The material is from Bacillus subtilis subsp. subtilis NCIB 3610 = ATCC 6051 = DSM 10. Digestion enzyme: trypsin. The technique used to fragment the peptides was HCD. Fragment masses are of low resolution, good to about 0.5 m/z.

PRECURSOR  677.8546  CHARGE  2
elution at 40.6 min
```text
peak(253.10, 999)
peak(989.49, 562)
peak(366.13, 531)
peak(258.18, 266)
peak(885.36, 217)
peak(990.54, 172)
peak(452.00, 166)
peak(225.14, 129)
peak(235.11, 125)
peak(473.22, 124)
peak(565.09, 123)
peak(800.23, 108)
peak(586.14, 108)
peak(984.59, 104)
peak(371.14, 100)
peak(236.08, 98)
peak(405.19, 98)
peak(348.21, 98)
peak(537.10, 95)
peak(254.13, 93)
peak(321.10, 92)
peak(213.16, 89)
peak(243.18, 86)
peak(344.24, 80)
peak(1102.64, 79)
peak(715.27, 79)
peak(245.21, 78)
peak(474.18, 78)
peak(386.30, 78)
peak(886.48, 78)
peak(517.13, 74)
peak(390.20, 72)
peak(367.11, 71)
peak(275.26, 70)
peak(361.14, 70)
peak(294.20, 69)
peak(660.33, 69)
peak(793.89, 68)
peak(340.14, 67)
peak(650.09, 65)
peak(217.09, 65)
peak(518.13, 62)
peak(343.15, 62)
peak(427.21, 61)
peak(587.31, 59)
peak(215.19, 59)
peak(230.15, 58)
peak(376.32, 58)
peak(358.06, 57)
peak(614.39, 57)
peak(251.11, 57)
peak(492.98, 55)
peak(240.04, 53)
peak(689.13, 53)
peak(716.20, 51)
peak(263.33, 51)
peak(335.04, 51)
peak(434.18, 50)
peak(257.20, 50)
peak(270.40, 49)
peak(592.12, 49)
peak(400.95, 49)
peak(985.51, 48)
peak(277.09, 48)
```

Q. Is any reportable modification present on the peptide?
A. No reportable modification.

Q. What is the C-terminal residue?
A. K (lysine).

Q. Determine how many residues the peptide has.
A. Length: 11 residues.

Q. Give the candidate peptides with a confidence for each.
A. DHLPVFELEQK (confidence 0.99)

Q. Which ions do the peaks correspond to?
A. y2+ +QK = 275.26, y4+ +LE = 517.13, y8+ = 989.49, y9+ +L = 1102.64, b2+ +DH = 253.10, b3+ +L = 366.13, y2-H2O+ = 257.20, y2-NH3+ = 258.18, y3-H2O+ = 386.30, b2-H2O+ = 235.11, b3-H2O+ = 348.21, a2+ = 225.14, b3+ 13C = 367.11, y8+ 13C = 990.54

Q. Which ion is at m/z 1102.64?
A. The peak at m/z 1102.64 belongs to y9+, i.e. the last 9 residues (LPVFELEQK), charge 1+.

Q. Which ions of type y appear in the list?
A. y2, y4, y8 and y9.

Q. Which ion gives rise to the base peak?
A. m/z 253.10: b2+, the first 2 residues (DH), charge 1+.